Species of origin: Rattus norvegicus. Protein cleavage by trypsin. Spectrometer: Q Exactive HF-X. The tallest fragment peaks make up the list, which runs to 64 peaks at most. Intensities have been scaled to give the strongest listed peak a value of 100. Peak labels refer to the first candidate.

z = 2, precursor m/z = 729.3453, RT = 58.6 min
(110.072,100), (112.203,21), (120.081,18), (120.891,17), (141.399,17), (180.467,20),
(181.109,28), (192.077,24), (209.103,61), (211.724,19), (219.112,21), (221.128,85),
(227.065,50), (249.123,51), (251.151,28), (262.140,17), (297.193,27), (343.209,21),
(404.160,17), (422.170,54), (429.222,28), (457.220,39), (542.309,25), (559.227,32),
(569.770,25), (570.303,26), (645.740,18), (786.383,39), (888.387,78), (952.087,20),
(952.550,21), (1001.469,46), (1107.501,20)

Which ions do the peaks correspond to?
110.072 H immonium; 120.081 F immonium; 181.109 internal AH-CO; 209.103 internal AH; 219.112 internal FA; 221.128 a2; 249.123 b2; 251.151 internal HL; 262.140 y2; 404.160 y3-H2O; 422.170 y3; 429.222 a4; 457.220 b4; 542.309 a5; 559.227 y4; 569.770 y9++; 570.303 b5; 786.383 b7; 888.387 y7; 1001.469 y8

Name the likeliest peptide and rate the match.
TFAHLSELHC[+57.0215]DK
How sure: very strong

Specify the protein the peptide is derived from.
Hemoglobin subunit beta-2 (P11517), residues 85 to 96; it is shared, with other genes numbering 6.

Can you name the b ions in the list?
b2, b4, b5 and b7.